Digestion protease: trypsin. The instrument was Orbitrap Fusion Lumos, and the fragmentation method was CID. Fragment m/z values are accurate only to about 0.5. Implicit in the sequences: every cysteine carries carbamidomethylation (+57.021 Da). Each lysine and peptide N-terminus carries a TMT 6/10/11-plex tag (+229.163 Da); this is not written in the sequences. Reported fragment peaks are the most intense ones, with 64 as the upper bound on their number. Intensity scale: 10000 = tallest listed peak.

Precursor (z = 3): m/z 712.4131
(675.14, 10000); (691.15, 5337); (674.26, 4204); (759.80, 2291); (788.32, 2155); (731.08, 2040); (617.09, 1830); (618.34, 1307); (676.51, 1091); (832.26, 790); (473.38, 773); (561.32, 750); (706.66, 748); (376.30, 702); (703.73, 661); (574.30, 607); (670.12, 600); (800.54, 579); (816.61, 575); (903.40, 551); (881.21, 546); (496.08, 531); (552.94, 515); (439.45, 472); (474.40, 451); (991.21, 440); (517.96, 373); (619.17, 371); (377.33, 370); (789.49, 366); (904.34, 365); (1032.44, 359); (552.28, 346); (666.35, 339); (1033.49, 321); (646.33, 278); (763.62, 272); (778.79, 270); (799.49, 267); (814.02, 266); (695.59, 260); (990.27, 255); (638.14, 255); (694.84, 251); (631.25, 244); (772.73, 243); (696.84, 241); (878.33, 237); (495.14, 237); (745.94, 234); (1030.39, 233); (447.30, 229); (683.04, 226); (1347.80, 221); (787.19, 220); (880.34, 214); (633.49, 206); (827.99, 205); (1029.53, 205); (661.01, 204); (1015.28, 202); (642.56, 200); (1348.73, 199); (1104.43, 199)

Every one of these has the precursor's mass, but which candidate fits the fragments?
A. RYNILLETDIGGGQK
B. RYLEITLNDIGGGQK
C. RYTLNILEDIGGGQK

C, that is, RYTLNILEDIGGGQK. b and y ions that find a matching peak: 13 for A, 14 for B and 19 for C.

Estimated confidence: 0.99
Fragment assignments:
y5	675.14
b9++	674.26
b11++	759.80
y6 or b12++	788.32
b10++	731.08
b8++	617.09
y4	618.34
y3	561.32
y1	376.30
b13++	816.61
y7	903.40
y4 iso1	619.17
y7 iso1	904.34
y8	1032.44
b7++	552.28
b9	1347.80
b9 iso1	1348.73